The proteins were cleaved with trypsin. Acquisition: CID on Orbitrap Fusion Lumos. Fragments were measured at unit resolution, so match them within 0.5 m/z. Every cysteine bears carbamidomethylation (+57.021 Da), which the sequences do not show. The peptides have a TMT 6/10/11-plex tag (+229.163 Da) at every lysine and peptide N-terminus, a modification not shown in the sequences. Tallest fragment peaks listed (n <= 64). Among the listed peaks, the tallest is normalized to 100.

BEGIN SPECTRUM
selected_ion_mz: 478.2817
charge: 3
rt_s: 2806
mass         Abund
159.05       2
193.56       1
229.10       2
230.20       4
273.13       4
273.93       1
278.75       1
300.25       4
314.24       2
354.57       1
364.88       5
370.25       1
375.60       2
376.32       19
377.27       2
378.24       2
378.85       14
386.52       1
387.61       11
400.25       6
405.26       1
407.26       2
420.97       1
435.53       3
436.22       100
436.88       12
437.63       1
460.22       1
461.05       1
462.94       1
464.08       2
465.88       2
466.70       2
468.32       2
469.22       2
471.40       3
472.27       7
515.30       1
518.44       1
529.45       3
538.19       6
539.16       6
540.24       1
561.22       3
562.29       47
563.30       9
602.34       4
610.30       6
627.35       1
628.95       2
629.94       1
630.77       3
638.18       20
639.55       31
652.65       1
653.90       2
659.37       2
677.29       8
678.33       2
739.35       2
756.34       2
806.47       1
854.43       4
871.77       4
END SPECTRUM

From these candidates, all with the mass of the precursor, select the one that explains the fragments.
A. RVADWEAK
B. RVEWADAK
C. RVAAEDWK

Answer: C
b and y ions that find a matching peak: 5 for A, 8 for B and 14 for C.

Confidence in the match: 99%
Fragment annotation: 376.32 = y1, 562.29 = y2, 677.29 = y3, 378.85 = b5^2+, 436.22 = b6^2+, 529.45 = b7^2+, 659.37 = y3-18, 468.32 = b2-17, 854.43 = b6-17, 377.27 = y1 isotope, 563.30 = y2 isotope, 678.33 = y3 isotope